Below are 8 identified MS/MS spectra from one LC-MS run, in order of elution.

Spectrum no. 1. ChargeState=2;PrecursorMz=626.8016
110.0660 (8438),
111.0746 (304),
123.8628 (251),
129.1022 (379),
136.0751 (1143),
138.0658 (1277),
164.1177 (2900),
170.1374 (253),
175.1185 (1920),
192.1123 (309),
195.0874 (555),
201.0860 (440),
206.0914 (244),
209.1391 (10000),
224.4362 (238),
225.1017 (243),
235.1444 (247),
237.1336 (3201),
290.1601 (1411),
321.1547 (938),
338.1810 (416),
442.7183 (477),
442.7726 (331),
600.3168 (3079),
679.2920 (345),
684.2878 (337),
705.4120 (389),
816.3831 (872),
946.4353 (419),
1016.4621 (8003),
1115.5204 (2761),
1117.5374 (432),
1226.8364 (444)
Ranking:
  HVAETDYVYR | 99%
Monoisotopic mass: 1251.5884 Da; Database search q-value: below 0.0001; Protein match: B3/B4 tRNA-binding domain-containing protein (HMPREF9195_01144, A0AA87NQL2)
Matched peaks: 209.1391 (a2+), 1016.4621 (y8+), 237.1336 (b2+), 600.3168 (y4+), 1115.5204 (y9+), 175.1185 (y1+), 290.1601 (b3-H2O+), 136.0751 (imm Y), 321.1547 (y2-NH3+), 816.3831 (y6+), 201.0860 (int. AE), 338.1810 (y2+)

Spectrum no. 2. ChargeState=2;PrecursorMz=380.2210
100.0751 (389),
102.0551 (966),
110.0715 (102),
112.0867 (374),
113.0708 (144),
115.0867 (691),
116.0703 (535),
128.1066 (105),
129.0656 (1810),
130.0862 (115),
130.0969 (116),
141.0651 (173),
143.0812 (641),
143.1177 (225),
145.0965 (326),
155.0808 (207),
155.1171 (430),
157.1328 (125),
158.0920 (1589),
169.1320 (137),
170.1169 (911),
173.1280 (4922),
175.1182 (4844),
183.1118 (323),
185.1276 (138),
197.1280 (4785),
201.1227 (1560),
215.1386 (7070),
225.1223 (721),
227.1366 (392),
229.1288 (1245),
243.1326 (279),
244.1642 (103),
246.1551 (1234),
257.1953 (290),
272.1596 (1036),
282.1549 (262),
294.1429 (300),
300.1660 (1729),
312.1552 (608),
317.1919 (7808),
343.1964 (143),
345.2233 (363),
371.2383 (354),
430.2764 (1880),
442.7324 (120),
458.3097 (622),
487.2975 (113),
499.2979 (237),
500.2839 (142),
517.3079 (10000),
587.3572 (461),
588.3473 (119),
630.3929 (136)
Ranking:
  EISIAAR | 99%
Monoisotopic mass: 758.4287 Da; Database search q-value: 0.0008
Matched peaks: 517.3079 (y5+), 317.1919 (y3+), 215.1386 (a2+), 173.1280 (int. IS-CO), 175.1182 (y1+), 430.2764 (y4+), 300.1660 (y3-NH3+), 158.0920 (y1-NH3+), 201.1227 (int. IS), 229.1288 (y2-NH3+), 246.1551 (y2+), 272.1596 (int. SIA), 102.0551 (a1+), 225.1223 (b2-H2O+), 115.0867 (int. AA-CO), 143.0812 (int. AA), 312.1552 (b3-H2O+), 112.0867 (imm R-NH3), 183.1118 (int. IS-H2O), 243.1326 (b2+), 499.2979 (y5-H2O+), 343.1964 (int. SIAA), 500.2839 (y5-NH3+), 185.1276 (int. IA), 630.3929 (y6+), 157.1328 (int. IA-CO)

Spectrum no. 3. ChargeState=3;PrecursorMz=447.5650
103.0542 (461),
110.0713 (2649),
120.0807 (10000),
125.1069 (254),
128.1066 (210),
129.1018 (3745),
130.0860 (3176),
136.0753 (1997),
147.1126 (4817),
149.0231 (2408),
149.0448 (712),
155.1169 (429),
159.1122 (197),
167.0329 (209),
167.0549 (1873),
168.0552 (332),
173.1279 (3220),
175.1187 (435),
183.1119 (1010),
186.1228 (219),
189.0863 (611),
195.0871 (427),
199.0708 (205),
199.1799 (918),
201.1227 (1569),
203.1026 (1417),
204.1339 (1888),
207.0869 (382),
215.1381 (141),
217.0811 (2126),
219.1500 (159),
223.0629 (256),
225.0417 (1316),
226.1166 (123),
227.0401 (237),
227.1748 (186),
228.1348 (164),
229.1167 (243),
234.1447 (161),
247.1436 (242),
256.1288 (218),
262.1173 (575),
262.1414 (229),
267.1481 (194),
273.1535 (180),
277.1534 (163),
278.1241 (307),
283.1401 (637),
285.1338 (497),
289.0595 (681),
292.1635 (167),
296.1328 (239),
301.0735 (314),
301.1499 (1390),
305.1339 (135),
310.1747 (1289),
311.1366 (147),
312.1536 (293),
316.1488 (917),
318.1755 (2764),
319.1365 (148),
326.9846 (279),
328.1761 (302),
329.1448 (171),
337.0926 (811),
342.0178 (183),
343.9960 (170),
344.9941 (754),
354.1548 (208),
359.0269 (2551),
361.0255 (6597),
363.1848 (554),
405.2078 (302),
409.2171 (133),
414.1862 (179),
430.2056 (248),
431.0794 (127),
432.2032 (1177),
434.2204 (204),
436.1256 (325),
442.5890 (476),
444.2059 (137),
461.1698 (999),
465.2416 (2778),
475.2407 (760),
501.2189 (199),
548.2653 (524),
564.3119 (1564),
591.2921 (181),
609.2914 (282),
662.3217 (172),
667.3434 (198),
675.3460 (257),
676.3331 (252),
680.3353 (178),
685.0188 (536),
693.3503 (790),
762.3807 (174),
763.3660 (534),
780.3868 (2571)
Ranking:
  GHTLEAALNATDK | 99%
Monoisotopic mass: 1339.6732 Da; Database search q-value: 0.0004; Protein match: ATP-grasp domain-containing protein (HMPREF9195_02107, A0AA87TFT6)
Matched peaks: 147.1126 (y1+), 129.1018 (y1-H2O+), 130.0860 (y1-NH3+), 110.0713 (imm H), 363.1848 (y3+), 548.2653 (y5+), 195.0871 (b2+), 278.1241 (b3-H2O+), 609.2914 (b6+), 296.1328 (b3+), 262.1414 (y2+), 434.2204 (y4+), 591.2921 (b6-H2O+), 680.3353 (b7+), 662.3217 (b7-H2O+), 409.2171 (b4+)
Likely interfering peptide: LSEVFNGK (2+), giving 201.1227 (b2+), 204.1339 (y2+), 318.1755 (y3+), 465.2416 (y4+), 564.3119 (y5+), 693.3503 (y6+), 780.3868 (y7+)

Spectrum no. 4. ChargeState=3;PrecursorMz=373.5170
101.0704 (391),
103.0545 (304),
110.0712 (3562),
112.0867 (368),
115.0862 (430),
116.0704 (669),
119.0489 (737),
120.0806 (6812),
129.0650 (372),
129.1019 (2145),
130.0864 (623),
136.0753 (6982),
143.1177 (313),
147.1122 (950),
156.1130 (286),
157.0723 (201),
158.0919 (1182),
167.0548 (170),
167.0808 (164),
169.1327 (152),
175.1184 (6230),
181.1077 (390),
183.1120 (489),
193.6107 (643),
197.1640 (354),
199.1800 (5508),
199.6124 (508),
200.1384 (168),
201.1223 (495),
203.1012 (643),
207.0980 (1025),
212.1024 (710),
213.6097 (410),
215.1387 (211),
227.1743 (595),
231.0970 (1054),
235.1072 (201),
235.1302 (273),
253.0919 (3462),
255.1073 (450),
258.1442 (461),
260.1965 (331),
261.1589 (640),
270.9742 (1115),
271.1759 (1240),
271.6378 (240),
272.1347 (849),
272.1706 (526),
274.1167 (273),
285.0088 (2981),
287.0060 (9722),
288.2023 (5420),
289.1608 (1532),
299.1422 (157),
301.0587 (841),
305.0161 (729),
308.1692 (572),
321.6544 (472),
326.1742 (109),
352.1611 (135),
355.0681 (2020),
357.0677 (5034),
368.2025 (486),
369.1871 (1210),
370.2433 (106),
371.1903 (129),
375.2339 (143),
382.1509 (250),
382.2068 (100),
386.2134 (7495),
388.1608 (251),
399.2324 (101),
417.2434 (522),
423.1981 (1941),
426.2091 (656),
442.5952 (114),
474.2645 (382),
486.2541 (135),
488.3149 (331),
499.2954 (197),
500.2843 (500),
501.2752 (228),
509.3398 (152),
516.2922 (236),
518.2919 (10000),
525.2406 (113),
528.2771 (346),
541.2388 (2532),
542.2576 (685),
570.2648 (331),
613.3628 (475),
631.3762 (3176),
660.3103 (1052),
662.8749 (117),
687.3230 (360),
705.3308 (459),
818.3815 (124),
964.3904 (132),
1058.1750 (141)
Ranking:
  GIHDFYPNR | 99%
Monoisotopic mass: 1117.5305 Da; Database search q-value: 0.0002; Protein match: UDP-N-acetylmuramate--L-alanine ligase (murC, A0AA87TF50)
Matched peaks: 386.2134 (y3+), 136.0753 (imm Y), 120.0806 (imm F), 175.1184 (y1+), 110.0712 (imm H), 423.1981 (b4+), 289.1608 (y2+), 369.1871 (y3-NH3+), 158.0919 (y1-NH3+), 272.1347 (y2-NH3+), 212.1024 (b4++), 193.6107 (y3++), 308.1692 (b3+), 368.2025 (y3-H2O+), 112.0867 (imm R-NH3), 570.2648 (b5+), 143.1177 (a2+)

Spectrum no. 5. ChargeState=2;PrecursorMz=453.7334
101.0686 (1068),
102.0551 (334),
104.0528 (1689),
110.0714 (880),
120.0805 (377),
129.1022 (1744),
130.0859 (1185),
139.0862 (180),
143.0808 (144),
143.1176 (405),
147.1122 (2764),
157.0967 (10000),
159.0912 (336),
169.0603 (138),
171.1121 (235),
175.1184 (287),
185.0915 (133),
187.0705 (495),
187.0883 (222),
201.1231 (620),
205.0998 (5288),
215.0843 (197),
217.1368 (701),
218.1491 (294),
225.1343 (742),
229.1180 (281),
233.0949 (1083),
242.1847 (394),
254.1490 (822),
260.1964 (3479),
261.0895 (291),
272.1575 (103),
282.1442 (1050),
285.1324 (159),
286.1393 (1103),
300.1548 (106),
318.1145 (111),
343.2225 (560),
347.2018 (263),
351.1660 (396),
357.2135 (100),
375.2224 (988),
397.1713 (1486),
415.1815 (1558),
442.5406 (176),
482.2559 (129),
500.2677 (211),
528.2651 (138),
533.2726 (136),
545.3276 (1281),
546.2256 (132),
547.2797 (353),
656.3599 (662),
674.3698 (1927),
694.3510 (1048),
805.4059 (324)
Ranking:
  TMEGIDIK | 99%
Monoisotopic mass: 905.4528 Da; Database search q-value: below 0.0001; Protein match: Arginine deiminase (arcA, A0AA87TEY8)
Matched peaks: 205.0998 (a2+), 260.1964 (y2+), 147.1122 (y1+), 674.3698 (y6+), 129.1022 (y1-H2O+), 104.0528 (imm M), 415.1815 (int. EGID), 545.3276 (y5+), 130.0859 (y1-NH3+), 286.1393 (int. GID), 233.0949 (b2+), 282.1442 (int. EGI-H2O), 375.2224 (y3+), 656.3599 (y6-H2O+), 201.1231 (int. ID-CO), 187.0705 (int. EG), 143.1176 (int. GI-CO), 242.1847 (y2-H2O+), 102.0551 (imm E), 805.4059 (y7+), 261.0895 (int. ME), 229.1180 (int. ID), 171.1121 (int. GI), 215.0843 (b2-H2O+), 169.0603 (int. EG-H2O), 300.1548 (int. EGI), 357.2135 (y3-H2O+)

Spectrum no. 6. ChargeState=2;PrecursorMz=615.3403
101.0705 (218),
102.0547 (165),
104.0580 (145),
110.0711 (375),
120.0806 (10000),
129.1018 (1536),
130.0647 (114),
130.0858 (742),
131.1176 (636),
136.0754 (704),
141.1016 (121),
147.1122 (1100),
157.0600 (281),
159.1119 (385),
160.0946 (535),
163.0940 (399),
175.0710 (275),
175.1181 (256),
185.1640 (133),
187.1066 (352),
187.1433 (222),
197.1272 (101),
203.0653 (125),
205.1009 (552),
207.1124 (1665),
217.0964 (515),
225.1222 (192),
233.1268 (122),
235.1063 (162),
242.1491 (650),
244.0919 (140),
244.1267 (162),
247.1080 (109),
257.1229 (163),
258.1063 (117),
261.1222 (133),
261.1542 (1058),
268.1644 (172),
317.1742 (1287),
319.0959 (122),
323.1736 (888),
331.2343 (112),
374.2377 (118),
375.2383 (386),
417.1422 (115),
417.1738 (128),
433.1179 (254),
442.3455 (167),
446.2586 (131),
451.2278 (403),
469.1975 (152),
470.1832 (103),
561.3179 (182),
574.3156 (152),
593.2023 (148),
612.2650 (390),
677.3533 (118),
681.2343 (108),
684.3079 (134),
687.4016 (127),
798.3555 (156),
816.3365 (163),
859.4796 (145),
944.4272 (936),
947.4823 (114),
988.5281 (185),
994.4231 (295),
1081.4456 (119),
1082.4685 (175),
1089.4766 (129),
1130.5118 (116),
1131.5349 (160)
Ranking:
  IQEATLQDALK | 90%
Monoisotopic mass: 1228.6663 Da; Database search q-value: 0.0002; Protein match: 1-deoxy-D-xylulose 5-phosphate reductoisomerase (dxr, A0AA87NL23)
Matched peaks: 129.1018 (y1-H2O+), 147.1122 (y1+), 130.0858 (y1-NH3+), 242.1491 (b2+), 101.0705 (imm Q), 225.1222 (b2-NH3+), 988.5281 (y9+), 102.0547 (imm E), 574.3156 (y5+), 859.4796 (y8+), 446.2586 (y4+), 687.4016 (y6+), 331.2343 (y3+)

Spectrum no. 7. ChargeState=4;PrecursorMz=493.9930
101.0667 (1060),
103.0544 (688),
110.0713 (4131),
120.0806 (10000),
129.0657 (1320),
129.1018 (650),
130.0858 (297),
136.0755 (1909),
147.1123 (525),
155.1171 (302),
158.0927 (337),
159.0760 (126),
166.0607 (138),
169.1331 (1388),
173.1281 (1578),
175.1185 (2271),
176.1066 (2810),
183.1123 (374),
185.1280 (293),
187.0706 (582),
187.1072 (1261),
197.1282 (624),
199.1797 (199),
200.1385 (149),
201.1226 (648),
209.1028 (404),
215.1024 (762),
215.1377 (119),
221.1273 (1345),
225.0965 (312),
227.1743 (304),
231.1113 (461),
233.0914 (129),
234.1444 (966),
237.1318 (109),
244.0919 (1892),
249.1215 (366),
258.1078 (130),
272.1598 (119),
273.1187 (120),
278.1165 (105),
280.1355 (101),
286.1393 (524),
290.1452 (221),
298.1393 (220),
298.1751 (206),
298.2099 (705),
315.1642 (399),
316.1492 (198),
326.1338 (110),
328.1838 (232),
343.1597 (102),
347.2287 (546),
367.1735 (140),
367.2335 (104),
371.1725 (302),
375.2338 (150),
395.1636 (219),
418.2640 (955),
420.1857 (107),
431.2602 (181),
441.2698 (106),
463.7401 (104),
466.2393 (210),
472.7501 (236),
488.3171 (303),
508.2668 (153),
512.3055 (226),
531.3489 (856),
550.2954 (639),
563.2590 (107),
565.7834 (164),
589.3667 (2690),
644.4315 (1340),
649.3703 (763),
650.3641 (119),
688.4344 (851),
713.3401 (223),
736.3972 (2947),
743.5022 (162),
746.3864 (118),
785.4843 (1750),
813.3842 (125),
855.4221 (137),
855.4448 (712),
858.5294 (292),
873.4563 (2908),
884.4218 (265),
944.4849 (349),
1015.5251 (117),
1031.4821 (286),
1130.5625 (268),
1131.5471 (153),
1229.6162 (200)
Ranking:
  YNIDTVVHFAAESHVDR | 90%
Monoisotopic mass: 1971.9439 Da; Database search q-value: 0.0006
Matched peaks: 120.0806 (imm F), 110.0713 (imm H), 175.1185 (y1+), 136.0755 (imm Y), 158.0927 (y1-NH3+), 1031.4821 (y9+), 884.4218 (y8+), 290.1452 (y2+), 298.1393 (int. DTV-H2O), 316.1492 (int. DTV), 508.2668 (y4-H2O+), 813.3842 (y7+), 273.1187 (y2-NH3+), 278.1165 (b2+), 343.1597 (int. NID)
Likely interfering peptide: FTVDAAHSVLFDR (3+), giving 249.1215 (b2+), 550.2954 (y4+), 649.3703 (y5+), 736.3972 (y6+), 873.4563 (y7+), 1015.5251 (y9+), 1130.5625 (y10+)

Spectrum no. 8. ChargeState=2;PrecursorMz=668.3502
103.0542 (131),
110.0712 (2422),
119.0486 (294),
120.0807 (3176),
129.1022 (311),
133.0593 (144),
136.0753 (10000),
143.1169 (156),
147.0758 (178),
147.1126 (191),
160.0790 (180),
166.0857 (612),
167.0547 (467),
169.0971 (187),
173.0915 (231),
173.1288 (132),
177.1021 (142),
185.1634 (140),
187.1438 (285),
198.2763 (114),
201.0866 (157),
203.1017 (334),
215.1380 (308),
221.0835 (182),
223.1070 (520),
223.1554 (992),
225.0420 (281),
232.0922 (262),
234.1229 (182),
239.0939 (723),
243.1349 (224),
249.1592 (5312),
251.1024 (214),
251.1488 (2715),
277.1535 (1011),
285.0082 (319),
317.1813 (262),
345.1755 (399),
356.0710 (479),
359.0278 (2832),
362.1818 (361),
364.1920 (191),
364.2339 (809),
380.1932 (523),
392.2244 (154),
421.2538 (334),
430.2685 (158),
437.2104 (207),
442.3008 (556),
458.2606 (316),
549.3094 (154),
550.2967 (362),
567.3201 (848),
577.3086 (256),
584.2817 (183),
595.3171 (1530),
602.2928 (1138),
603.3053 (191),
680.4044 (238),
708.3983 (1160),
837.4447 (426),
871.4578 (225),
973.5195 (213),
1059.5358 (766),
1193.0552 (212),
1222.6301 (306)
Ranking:
  IYSSGILHLEGF | 99%
Monoisotopic mass: 1334.6871 Da; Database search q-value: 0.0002; Protein match: AMP-dependent synthetase/ligase domain-containing protein (HMPREF9195_00713, A0AA87NSS9)
Matched peaks: 136.0753 (imm Y), 249.1592 (a2+), 120.0807 (imm F), 251.1488 (int. LH), 110.0712 (imm H), 602.2928 (y5+), 277.1535 (b2+), 223.1554 (int. LH-CO), 364.2339 (int. ILH), 1059.5358 (y10+), 166.0857 (y1+), 380.1932 (int. HLE), 223.1070 (y2+), 345.1755 (int. SSGI), 362.1818 (int. HLE-H2O), 421.2538 (int. GILH), 215.1380 (int. LE-CO), 1222.6301 (y11+), 232.0922 (int. SSG), 871.4578 (b8+), 243.1349 (int. LE), 251.1024 (int. YS), 437.2104 (int. HLEG), 364.1920 (b3+), 603.3053 (b6-H2O+), 584.2817 (y5-H2O+)

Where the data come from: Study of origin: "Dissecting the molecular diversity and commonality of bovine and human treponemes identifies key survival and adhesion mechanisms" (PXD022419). Sample conditions: material: cell pellet. Digestion enzyme: trypsin. Tandem mass spectra were obtained on Q Exactive.